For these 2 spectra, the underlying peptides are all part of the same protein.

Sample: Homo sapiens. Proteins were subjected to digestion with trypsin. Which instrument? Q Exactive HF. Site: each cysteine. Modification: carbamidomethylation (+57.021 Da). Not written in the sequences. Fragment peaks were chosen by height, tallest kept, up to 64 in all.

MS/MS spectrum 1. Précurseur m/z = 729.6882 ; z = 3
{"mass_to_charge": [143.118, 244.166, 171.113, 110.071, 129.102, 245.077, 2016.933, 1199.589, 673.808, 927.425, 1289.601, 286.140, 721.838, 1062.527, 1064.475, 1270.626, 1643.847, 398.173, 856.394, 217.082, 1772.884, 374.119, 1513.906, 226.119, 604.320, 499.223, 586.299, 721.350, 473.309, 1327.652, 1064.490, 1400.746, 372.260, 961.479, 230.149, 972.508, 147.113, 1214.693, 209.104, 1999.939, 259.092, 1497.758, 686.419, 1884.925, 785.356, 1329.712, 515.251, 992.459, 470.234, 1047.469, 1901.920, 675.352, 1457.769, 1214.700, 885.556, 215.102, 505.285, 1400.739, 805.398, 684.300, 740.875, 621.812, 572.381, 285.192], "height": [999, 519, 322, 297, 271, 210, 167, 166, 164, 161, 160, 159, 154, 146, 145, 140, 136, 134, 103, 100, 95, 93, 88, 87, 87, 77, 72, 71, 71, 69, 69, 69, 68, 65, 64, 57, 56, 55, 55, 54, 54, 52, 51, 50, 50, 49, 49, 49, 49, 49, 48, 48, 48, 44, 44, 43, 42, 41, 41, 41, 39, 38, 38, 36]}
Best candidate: AVDEEENADNNTKANVTKPK, probability 99%
Peak annotations:
| m/z | ion |
|---|---|
| 147.113 | y1 |
| 244.166 | y2 |
| 372.260 | y3 |
| 473.309 | y4 |
| 572.381 | y5 |
| 686.419 | y6 |
| 885.556 | y8 |
| 1214.693 | y11 |
| 1329.712 | y12 |
| 1400.746 | y13 |
| 1643.847 | y15 |
| 1772.884 | y16 |
| 1901.920 | y17 |
| 2016.933 | y18 |
| 171.113 | b2 |
| 286.140 | b3 |
| 129.102 | y1-H2O |
| 1497.758 | y14-NH3 |
| 1999.939 | y18-NH3 |
| 143.118 | a2 |
| 215.102 | internal VD |
| 217.082 | internal DE-CO |
| 230.149 | internal TK |
| 245.077 | internal DE |
| 259.092 | internal EE |
| 374.119 | internal DEE |

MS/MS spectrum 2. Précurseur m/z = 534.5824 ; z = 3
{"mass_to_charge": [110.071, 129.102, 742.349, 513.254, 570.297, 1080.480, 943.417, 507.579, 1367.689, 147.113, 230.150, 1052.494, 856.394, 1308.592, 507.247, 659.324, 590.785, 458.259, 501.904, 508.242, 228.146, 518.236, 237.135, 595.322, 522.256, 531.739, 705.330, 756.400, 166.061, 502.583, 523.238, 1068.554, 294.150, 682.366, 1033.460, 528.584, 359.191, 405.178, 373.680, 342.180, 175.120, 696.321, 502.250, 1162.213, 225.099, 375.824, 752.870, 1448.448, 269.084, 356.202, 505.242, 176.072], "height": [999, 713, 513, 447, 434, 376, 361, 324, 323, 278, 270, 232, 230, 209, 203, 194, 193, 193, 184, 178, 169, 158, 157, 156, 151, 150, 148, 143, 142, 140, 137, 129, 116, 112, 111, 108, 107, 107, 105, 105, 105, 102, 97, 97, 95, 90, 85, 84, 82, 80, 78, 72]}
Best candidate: ARQVDGDNSHVEM(+15.99)K, probability 99%
Peak annotations:
| m/z | ion |
|---|---|
| 147.113 | y1 |
| 294.150 | y2 |
| 522.256 | y4 |
| 659.324 | y5 |
| 373.680 | y6(2+) |
| 228.146 | b2 |
| 356.202 | b3 |
| 570.297 | b5 |
| 742.349 | b7 |
| 856.394 | b8 |
| 943.417 | b9 |
| 1080.480 | b10 |
| 1308.592 | b12 |
| 129.102 | y1-H2O |
| 230.150 | y2-CH4SO |
| 359.191 | y3-CH4SO |
| 405.178 | y3-H2O |
| 458.259 | y4-CH4SO |
| 505.242 | y4-NH3 |
| 595.322 | y5-CH4SO |
| 531.739 | b10-H2O(2+) |
| 1052.494 | a10 |
| 513.254 | p-CH4SO(3+) |
| 528.584 | p-H2O(3+) |
| 225.099 | internal SH |
| 237.135 | internal HV |
| 110.071 | imm H |

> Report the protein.
Transferrin receptor protein 1 (TFRC, P02786).

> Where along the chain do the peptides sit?
ARQVDGDNSHVEMK (26-39), AVDEEENADNNTKANVTKPK (41-60).

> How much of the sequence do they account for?
They cover 34 of 760 residues (4%).